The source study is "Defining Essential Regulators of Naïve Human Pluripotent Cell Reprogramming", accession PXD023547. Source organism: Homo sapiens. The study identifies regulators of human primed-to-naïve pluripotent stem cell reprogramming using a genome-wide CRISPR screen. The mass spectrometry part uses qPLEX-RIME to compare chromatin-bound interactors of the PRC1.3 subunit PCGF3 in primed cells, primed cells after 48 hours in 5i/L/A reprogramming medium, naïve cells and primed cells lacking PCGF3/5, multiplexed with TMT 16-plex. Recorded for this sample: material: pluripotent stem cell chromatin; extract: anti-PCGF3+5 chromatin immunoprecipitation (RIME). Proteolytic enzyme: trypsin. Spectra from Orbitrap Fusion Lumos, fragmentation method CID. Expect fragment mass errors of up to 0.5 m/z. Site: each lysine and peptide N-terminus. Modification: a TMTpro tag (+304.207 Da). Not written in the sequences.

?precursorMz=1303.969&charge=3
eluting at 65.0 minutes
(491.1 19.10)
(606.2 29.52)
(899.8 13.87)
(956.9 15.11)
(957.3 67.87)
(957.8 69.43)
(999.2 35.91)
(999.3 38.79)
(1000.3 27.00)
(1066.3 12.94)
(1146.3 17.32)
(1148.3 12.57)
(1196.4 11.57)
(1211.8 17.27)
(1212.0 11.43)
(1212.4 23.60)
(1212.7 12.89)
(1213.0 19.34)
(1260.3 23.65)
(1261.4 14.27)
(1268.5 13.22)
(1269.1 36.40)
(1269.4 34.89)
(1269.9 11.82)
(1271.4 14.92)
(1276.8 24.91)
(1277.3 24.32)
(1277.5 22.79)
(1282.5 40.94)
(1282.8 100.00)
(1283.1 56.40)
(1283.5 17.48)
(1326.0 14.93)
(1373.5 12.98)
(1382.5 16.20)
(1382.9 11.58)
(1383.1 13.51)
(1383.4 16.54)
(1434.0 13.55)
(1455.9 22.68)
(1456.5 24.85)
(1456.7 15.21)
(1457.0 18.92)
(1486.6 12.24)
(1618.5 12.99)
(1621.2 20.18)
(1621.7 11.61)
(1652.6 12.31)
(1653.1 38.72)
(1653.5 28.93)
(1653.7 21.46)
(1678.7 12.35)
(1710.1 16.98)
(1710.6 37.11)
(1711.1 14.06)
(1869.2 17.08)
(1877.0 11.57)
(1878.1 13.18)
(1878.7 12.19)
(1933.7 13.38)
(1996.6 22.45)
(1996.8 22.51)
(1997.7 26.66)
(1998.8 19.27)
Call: ADN(deam)NFNKEQQN(deam)AFYEILNM(ox)PNLNEEQR
Certainty: toss-up, 55%
Other possibilities: ADNN(deam)FNKEQQN(deam)AFYEILNM(ox)PNLNEEQR - long shot, 5%; another sequence or form - toss-up, 40%
The doubt is over which residue is modified.
Neutral mass: 3908.885 Da
Labelled peaks (best match):
491.1  b2
606.2  b3
899.8  b10++
957.8  b11++
999.3  y8
1000.3  y8 isotope
1066.3  b13++
1146.3  y9
1148.3  b14++
1212.4  b15++
1260.3  y10
1261.4  y10 isotope
1269.1  b16++
1326.0  b17++
1373.5  y11
1382.5  b18++
1455.9  b19++ or y21-H2O++
1486.6  y12
1618.5  b22++
1653.1  y24++
1653.7  b9-NH3
1710.6  y25++
1996.8  y16
1997.7  y16 isotope